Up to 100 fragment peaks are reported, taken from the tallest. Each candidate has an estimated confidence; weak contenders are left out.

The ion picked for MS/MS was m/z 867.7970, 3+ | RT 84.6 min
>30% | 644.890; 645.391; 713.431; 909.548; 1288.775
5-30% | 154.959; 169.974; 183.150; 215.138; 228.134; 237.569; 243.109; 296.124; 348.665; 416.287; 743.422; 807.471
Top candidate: PSEPMFALDPIDPPGKPVPLNITR [0.60]
What each peak is:
- 645.391: y12++ 13C
- 644.890: y12++
- 1288.775: y12
- 909.548: y8
- 713.431: y6
- 296.124: b3-H2O
- 807.471: y15++
- 228.134: internal-LN
- 215.138: internal-IT

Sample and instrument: The analysed material came from Mus musculus. Sample details: material: soleus muscle fiber sarcoplasm, laser-microdissected; extract: tryptic digest. Protein digestion was performed with trypsin. These spectra were measured on Q Exactive.